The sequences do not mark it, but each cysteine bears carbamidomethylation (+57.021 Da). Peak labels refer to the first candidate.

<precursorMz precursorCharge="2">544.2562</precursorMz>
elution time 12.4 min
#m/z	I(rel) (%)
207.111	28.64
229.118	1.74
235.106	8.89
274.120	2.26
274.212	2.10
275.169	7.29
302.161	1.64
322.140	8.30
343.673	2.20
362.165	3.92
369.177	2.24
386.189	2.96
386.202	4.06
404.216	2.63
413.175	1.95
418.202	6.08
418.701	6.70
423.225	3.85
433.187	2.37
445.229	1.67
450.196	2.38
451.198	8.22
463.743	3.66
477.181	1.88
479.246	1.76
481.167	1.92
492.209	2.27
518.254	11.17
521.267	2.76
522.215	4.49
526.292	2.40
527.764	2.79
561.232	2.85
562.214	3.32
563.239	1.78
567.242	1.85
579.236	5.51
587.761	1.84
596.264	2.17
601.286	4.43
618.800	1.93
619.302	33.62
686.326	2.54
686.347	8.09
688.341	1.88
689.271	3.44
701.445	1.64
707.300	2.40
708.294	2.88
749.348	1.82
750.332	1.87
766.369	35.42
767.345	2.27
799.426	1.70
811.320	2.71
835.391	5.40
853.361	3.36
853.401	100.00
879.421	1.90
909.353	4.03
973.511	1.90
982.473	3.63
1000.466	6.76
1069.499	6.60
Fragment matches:
  853.401 y7
  235.106 b2
  322.140 b3
  766.369 b7
  563.239 y4-H2O
  749.348 y6-NH3
  835.391 y7-H2O
  418.202 y7-H2O++
  207.111 a2
Peptide: FSSKGVCM(+15.99)R, probability 55%
Neutral mass: 1086.498 Da

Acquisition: Species sampled: Saccharomyces cerevisiae. Conditions of this sample: strain: BY4741; material: isolated vacuoles; genotype: vps35 deletion; time: stationary phase. Peptides were produced with trypsin as the protease. The data come from timsTOF Pro.